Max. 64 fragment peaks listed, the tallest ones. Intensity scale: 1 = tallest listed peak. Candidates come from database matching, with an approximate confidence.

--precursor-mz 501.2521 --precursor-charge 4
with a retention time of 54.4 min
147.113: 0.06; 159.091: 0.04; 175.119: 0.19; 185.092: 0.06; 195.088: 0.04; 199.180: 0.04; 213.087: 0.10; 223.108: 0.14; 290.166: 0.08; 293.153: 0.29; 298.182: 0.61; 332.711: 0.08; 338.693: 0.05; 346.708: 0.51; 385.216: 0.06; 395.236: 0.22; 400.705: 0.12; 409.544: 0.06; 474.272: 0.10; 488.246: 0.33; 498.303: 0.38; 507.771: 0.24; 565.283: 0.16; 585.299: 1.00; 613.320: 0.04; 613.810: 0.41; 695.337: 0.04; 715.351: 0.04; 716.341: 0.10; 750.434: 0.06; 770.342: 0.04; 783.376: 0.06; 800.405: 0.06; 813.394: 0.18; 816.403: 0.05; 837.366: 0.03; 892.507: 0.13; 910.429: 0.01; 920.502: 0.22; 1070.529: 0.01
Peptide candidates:
1. AALEEVYPDLTPEENRR (confidence 90%)
PTMs: none
Formula: C86H136N24O31
Monoisotopic mass: 2000.9803 Da
Bonds covered: 6 of 16
Species: Mus musculus
Order taken from the database: A1-V6, L10-T11, P12-R16
Identified fragments:
* 613.810 = y(10)++
* 507.771 = y(8)++
* 175.119 = y(1)
* 565.283 = y(9)++
* 400.705 = y(6)++
* 409.544 = y(10)+++
* 783.376 = y(6)-NH3
* 800.405 = y(6)
* 695.337 = y(11)++
* 613.320 = b(6)

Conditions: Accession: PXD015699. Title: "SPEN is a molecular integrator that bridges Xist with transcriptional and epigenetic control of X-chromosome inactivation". Sample organism: Mus musculus. Sample conditions: material: nuclear extract; extract: GFP-trap immunoprecipitate. Digestion enzyme: trypsin. Recorded with HCD fragmentation (instrument: Q Exactive HF-X).